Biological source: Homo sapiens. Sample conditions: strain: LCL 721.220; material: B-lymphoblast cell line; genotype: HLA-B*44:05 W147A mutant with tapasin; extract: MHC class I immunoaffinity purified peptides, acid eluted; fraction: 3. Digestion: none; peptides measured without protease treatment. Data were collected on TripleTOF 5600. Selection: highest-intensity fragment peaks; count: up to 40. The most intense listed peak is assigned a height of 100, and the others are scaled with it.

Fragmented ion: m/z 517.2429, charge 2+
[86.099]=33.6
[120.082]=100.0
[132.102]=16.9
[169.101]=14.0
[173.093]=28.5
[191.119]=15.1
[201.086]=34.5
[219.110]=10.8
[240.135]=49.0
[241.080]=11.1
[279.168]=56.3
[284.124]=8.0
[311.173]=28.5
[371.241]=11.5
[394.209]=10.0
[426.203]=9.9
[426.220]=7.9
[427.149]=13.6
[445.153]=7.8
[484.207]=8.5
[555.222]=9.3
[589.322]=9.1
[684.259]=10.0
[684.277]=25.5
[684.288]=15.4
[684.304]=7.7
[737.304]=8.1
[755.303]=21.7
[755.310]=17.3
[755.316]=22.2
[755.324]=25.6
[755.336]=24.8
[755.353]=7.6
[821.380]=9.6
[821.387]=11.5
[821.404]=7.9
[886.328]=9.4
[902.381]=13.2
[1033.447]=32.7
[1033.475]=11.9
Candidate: AEEDPAAAFL (near certain, 99%)
Molecular formula: C46H68N10O17; Calculated mass: 1032.4764 Da; Error: -5.0 ppm; Intensity explained: 63%; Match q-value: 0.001; Species: Homo sapiens
Ion assignments: 120.082: Imm-F | 279.168: y2 | 240.135: PAA internal | 201.086: b2 | 86.099: Imm-L/I | 173.093: a2 | 311.173: PAAA internal | 755.324: b8 | 132.102: y1 | 684.288: b7 | 191.119: AF-CO internal | 427.149: b4-H2O | 902.381: b9 | 1033.475: parent | 219.110: AF internal | 589.322: y6 | 737.304: b8-H2O | 284.124: DPA internal | 445.153: b4